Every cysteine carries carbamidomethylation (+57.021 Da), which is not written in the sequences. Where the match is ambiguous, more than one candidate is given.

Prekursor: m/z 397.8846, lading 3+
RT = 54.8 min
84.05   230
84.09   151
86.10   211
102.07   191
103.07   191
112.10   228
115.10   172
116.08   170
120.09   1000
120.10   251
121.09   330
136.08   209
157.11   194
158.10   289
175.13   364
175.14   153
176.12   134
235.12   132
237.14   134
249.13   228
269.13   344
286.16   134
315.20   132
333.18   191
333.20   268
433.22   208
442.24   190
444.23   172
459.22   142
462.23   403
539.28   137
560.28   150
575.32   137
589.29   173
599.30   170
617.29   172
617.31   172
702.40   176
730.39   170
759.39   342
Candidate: FERPSLESAR
How sure: 90%
Modified residues: none; Molecular formula: C51H82N16O17; Error: +23.1 ppm; Backbone bonds with an ion: 4 of 9; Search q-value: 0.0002; Residues whose order the peaks leave open: F1-R3, P4-S5, S8-R10
Peak labels:
y3+	333.18
y4+	462.23
y5+	575.32
y7+	759.39
b3+	433.22
b5+	617.31
b6+	730.39
y4-H2O+	444.23
b5-H2O+	599.30
a2+	249.13
a6+	702.40

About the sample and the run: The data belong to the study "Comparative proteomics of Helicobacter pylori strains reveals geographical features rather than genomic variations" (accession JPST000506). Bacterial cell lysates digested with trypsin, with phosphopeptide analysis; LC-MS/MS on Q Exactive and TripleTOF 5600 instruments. Recorded for this sample: organism: Helicobacter pylori. The digesting enzyme was trypsin.